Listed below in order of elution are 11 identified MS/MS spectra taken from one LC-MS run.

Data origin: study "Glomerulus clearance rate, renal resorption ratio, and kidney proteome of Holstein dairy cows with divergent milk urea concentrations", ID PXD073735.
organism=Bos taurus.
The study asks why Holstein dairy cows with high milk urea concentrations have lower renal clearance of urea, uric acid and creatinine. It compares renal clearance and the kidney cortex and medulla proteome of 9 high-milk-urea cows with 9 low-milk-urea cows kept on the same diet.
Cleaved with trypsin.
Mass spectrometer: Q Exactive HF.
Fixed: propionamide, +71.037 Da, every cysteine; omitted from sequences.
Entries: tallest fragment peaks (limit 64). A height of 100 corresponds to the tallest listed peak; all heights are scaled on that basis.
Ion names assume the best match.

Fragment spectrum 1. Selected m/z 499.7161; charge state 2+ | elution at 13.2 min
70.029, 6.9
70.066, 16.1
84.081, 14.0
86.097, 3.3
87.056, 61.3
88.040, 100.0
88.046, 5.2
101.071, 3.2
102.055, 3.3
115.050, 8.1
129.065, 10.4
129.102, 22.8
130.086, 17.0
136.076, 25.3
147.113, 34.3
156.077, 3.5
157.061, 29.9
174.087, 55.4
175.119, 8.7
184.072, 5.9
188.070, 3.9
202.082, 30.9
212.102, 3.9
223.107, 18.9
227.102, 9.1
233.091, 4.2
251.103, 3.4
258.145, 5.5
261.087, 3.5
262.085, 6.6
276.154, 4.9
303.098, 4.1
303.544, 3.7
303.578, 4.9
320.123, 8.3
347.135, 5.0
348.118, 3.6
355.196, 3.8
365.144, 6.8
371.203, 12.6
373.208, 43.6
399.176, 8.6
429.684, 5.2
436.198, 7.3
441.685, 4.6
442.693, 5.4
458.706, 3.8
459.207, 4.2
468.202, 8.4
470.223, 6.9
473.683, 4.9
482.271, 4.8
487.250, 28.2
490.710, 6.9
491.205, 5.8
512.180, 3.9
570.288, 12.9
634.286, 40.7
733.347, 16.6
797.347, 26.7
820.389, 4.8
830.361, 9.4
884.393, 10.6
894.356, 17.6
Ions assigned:
147.11,y1
276.15,y2
373.21,y3
487.25,y4
634.29,y5
797.35,y6
399.18,y6 2+
442.69,y7 2+
202.08,b2
365.14,b3
512.18,b4
129.10,y1-H2O
130.09,y1-NH3
258.15,y2-H2O
355.20,y3-H2O
470.22,y4-NH3
570.29,y5-CH4SO
733.35,y6-CH4SO
184.07,b2-H2O
347.14,b3-H2O
348.12,b3-NH3
87.06,a1
174.09,a2
490.71,parent-H2O 2+
491.21,parent-NH3 2+
212.10,NP internal
223.11,SY-CO internal
227.10,PE internal
233.09,SY-H2O internal
251.10,SY internal
262.09,M[+15.9949]N internal
70.07,imm(P)
84.08,imm(K-NH3)
102.06,imm(E)
136.08,imm(Y)
Peptide call: NSYM[+15.9949]NPEK [high]
Mass error: +0.2 ppm
Share of listed intensity explained: 65%
Bond coverage: 7 of 7
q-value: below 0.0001
Residues the ladder does not order: none

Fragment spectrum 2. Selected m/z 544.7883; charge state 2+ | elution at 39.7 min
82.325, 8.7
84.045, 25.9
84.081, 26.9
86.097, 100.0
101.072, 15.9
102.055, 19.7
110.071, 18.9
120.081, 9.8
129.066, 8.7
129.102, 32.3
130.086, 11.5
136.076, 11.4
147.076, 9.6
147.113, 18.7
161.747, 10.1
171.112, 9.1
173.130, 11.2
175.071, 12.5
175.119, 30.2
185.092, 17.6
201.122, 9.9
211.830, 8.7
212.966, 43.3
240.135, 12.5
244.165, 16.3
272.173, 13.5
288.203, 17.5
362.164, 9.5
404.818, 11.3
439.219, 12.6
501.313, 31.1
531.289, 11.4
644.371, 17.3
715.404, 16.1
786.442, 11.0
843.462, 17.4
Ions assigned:
175.12,y1
288.20,y2
531.29,y4
644.37,y5
715.40,y6
786.44,y7
843.46,y8
175.07,b2
147.08,a2
84.05,imm(Q-NH3)
86.10,imm(L/I)
101.07,imm(Q)
Peptide call: SSAGAAIDQLR [high]
Mass error: -0.1 ppm
Share of listed intensity explained: 43%
Bond coverage: 8 of 10
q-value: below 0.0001
Residues the ladder does not order: D8-Q9

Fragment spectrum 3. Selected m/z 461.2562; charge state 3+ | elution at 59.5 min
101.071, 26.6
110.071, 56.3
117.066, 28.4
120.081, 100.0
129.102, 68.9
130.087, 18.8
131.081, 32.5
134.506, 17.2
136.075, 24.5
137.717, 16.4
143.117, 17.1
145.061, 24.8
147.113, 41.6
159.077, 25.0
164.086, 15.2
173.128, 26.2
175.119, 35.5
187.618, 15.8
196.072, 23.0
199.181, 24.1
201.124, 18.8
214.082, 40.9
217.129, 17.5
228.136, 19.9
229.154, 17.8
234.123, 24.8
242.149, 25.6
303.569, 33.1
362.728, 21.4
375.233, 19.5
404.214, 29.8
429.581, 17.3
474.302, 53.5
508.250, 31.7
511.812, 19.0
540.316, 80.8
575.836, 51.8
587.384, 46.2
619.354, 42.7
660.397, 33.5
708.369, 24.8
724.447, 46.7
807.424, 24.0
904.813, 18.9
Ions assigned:
175.12,y1
375.23,y3
474.30,y4
587.38,y5
724.45,y6
362.73,y6 2+
511.81,y9 2+
540.32,y10 2+
575.84,y11 2+
619.35,y12 2+
145.06,b2
214.08,b3-H2O
117.07,a2
131.08,SA-CO internal
159.08,SA internal
173.13,SI-CO internal
201.12,SI internal
228.14,GGL internal
242.15,LQ internal
101.07,imm(Q)
110.07,imm(H)
Peptide call: GSSAGGLQHLVSIR [high]
Mass error: -0.4 ppm
Share of listed intensity explained: 53%
Bond coverage: 9 of 13
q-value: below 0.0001
Residues the ladder does not order: G1-S2, G6-Q8, S12-I13

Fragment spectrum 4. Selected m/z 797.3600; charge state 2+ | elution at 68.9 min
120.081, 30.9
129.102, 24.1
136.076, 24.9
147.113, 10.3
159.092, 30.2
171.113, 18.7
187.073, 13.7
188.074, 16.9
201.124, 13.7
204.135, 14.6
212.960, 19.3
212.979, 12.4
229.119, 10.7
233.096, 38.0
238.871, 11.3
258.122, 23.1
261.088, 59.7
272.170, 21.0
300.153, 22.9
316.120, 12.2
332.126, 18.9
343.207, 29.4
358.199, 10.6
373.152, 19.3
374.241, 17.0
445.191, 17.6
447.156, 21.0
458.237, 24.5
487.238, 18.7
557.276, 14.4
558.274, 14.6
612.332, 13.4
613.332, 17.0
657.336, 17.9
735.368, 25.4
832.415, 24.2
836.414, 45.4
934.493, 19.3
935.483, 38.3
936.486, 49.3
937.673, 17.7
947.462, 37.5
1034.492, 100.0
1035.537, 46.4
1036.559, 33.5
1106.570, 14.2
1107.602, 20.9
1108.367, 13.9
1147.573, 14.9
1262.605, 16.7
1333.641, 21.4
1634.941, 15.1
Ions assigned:
272.17,y2
343.21,y3
458.24,y4
832.42,y7
947.46,y8
1034.49,y9
1147.57,y10
1262.61,y11
1333.64,y12
261.09,b2
332.13,b3
447.16,b4
233.10,a2
300.15,ADL internal
120.08,imm(F)
Peptide call: MEADLSDFNIDAPR [fairly high]
Mass error: -5.4 ppm
Share of listed intensity explained: 39%
Bond coverage: 9 of 13
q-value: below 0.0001
Residues the ladder does not order: M1-E2, F8-I10, P13-R14

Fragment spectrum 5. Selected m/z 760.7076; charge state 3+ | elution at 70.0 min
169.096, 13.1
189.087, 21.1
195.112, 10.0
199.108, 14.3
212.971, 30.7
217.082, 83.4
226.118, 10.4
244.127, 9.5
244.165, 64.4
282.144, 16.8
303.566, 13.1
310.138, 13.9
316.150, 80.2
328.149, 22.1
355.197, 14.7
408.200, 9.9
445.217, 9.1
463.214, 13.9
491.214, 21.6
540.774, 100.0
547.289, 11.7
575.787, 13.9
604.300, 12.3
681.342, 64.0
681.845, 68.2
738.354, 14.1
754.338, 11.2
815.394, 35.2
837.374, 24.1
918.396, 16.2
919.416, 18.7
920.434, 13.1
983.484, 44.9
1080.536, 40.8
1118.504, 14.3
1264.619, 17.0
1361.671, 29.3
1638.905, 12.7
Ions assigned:
244.17,y2
815.39,y7
408.20,y7 2+
983.48,y9
1080.54,y10
540.77,y10 2+
1264.62,y12
1361.67,y13
681.34,y13 2+
217.08,b2
316.15,b3
355.20,y3-H2O
189.09,a2
169.10,PA internal
195.11,PP internal
199.11,PT internal
282.14,PPS internal
310.14,PTE-H2O internal
328.15,PTE internal
491.21,PTEY internal
547.29,PPSPPA internal
681.85,y13 2+ isotope
Peptide call: SEVLPTEYPPSPPAPDVMEPK [fairly high]
Mass error: -1.0 ppm
Share of listed intensity explained: 77%
Bond coverage: 8 of 20
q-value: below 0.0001
Residues the ladder does not order: S1-E2, L4-Y8, P10-S11, P13-A14, P15-E19, P20-K21

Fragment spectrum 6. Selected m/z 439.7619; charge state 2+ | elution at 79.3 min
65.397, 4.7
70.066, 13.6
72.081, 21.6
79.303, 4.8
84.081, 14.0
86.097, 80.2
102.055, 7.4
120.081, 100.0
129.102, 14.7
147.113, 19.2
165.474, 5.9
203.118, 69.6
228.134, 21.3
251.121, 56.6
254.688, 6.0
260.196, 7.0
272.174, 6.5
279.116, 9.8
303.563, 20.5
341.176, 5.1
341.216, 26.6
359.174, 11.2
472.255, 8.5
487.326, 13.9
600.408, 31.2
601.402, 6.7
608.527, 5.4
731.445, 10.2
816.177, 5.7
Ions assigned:
147.11,y1
260.20,y2
487.33,y4
600.41,y5
731.45,y6
279.12,b2
129.10,y1-H2O
251.12,a2
228.13,IN internal
341.22,INL internal
359.17,MIN internal
472.26,MINL internal
84.08,imm(K-NH3)
86.10,imm(L/I)
120.08,imm(F)
Peptide call: FMINLLK [high]
Mass error: -0.3 ppm
Share of listed intensity explained: 70%
Bond coverage: 5 of 6
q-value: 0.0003
Residues the ladder does not order: N4-L5

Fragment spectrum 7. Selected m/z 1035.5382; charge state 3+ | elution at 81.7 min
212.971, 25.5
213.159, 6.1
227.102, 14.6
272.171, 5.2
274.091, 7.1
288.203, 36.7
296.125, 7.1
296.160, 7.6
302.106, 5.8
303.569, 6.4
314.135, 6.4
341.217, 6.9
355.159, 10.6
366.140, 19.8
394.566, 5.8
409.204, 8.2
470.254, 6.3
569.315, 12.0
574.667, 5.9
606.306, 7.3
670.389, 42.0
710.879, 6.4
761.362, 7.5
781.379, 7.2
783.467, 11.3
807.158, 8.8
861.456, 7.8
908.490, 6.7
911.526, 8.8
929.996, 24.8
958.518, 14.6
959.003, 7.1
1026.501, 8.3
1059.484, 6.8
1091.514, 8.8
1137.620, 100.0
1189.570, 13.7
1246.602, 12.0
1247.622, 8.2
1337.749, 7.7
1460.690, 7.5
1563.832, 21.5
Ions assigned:
288.20,y2
670.39,y6
783.47,y7
911.53,y8
1137.62,y10
569.32,y10 2+
1337.75,y12
1563.83,y14
930.00,y17 2+
958.52,y18 2+
213.16,b2
341.22,b3
1189.57,b11
1246.60,b12
227.10,PE internal
296.13,PES-H2O internal
296.16,PPT internal
314.14,PES internal
355.16,PEQ internal
Peptide call: VLQYGDVEEGVGPPTPESLPEQLPVADIR [fairly high]
Mass error: +6.9 ppm
Share of listed intensity explained: 65%
Bond coverage: 11 of 28
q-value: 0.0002
Residues the ladder does not order: V1-L2, Y4-V11, P13-T15, P16-E17, S18-L19, P20-E21, P24-D27, I28-R29

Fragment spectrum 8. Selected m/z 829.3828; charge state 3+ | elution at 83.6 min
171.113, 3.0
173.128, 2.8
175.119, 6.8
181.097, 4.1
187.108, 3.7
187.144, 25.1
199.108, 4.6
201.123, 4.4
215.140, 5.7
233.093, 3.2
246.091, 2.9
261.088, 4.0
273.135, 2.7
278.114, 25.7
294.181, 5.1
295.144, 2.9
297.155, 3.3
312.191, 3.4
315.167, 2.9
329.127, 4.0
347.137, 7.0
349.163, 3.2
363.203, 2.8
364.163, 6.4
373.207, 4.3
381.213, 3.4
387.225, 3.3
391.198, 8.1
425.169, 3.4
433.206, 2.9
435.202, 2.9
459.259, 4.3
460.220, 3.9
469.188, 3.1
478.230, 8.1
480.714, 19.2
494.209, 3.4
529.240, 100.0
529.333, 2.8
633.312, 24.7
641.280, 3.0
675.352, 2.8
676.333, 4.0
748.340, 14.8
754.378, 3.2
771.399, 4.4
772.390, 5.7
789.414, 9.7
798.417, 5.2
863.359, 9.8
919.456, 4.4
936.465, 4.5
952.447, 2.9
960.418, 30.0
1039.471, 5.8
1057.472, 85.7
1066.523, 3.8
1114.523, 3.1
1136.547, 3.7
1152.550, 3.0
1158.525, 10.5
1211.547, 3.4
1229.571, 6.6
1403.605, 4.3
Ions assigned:
175.12,y1
349.16,y2
633.31,y5
748.34,y6
960.42,y8
480.71,y8 2+
1057.47,y9
529.24,y9 2+
1158.53,y10
1403.61,y12
278.11,b2
391.20,b3
478.23,b4
676.33,b6
789.41,b7
1039.47,y9-H2O
1211.55,y11-H2O
261.09,b2-NH3
460.22,b4-H2O
771.40,b7-H2O
772.39,b7-NH3
919.46,b8-NH3
1066.52,b9-NH3
363.20,a3
171.11,PT-CO internal
173.13,LS-CO internal
181.10,PT-H2O internal
187.14,TI-CO internal
199.11,PT internal
201.12,LS internal
215.14,TI internal
246.09,CA internal
294.18,PTI-H2O internal
295.14,FF internal
297.16,NLS-H2O internal
312.19,PTI internal
315.17,NLS internal
329.13,CAT-H2O internal
347.14,CAT internal
425.17,PPDD internal
459.26,PTIF internal
469.19,FFC internal
494.21,FCAT internal
Peptide call: YNLSPTIFFCATPPDDGNLCR [fairly high]
Mass error: -5.6 ppm
Share of listed intensity explained: 85%
Bond coverage: 13 of 20
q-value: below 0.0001
Residues the ladder does not order: Y1-N2, P5-T6, C10-A11, P14-D15, G17-L19

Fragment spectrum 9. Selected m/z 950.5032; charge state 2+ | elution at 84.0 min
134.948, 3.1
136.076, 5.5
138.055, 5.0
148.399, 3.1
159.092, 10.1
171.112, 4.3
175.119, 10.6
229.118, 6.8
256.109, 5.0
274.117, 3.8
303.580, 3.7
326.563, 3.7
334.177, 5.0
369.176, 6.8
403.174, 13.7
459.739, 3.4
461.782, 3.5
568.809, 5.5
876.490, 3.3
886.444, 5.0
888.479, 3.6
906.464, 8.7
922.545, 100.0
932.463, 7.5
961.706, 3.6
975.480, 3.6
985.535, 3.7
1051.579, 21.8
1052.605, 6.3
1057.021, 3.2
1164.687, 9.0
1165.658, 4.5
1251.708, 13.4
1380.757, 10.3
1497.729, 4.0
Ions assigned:
175.12,y1
922.55,y8
461.78,y8 2+
1051.58,y9
1164.69,y10
1251.71,y11
1380.76,y12
274.12,b2
256.11,b2-H2O
403.17,b3-H2O
229.12,VE internal
334.18,SFV internal
159.09,imm(W)
Peptide call: WSFVESLEPPQVVQVR [fairly high]
Mass error: +1.5 ppm
Share of listed intensity explained: 68%
Bond coverage: 7 of 15
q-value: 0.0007
Residues the ladder does not order: W1-S2, F3-V4, P9-V15

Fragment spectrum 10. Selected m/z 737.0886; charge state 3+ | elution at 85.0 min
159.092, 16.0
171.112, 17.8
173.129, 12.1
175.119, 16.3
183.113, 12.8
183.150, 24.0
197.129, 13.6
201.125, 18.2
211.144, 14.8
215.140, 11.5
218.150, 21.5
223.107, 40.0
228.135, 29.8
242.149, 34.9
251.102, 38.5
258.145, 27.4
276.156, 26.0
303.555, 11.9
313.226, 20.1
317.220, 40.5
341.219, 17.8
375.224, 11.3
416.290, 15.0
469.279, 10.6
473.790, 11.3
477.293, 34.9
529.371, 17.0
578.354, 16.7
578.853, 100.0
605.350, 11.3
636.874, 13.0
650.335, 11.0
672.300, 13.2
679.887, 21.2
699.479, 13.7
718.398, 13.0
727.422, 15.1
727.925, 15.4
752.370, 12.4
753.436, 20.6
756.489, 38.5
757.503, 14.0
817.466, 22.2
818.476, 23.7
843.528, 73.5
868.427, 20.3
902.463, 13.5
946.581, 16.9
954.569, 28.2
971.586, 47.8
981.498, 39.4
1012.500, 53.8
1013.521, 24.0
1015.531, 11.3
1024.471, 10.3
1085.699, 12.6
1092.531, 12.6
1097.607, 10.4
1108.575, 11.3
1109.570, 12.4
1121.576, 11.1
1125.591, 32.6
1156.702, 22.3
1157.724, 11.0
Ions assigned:
218.15,y2
317.22,y3
416.29,y4
529.37,y5
699.48,y7
756.49,y8
843.53,y9
971.59,y10
171.11,b2
228.14,b3
341.22,b4
469.28,b5
753.44,b8
1012.50,b11
1125.59,b12
201.13,y2-NH3
954.57,y10-NH3
477.29,y10-H2O 2+
1108.58,b12-NH3
313.23,a4
258.15,LSG internal
1109.57,b12-NH3 isotope
Peptide call: AVGIQGNLSGDLLQSGGLLVVAK [high]
Mass error: -1.7 ppm
Share of listed intensity explained: 43%
Bond coverage: 15 of 22
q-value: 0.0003
Residues the ladder does not order: A1-V2, G6-L8, S9-D11, G17-L18, A22-K23

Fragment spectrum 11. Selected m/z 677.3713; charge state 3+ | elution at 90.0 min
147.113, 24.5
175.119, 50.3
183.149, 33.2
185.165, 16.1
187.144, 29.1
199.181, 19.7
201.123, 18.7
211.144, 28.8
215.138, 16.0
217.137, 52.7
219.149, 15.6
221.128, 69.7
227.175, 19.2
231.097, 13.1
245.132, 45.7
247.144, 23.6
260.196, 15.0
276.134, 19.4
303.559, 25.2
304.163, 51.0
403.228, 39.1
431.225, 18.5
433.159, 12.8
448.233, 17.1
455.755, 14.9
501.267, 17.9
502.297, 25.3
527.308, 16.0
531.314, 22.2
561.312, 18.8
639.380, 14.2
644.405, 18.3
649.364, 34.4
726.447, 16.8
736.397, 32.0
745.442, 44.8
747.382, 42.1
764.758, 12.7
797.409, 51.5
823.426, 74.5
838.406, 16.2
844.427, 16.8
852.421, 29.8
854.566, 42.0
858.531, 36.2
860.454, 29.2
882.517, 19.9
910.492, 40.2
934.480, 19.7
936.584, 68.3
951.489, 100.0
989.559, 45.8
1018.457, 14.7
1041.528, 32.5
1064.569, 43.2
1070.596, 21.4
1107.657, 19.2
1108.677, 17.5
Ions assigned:
147.11,y1
260.20,y2
531.31,y5
644.41,y6
745.44,y7
858.53,y8
989.56,y9
951.49,y18 2+
501.27,b5
797.41,b8
910.49,b9
455.76,b9 2+
1041.53,b10
Peptide call: KGDLSPAQLMMLTIGDVIK [high]
Mass error: -1.5 ppm
Share of listed intensity explained: 27%
Bond coverage: 11 of 18
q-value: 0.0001
Residues the ladder does not order: G2-S5, P6-Q8, G15-V17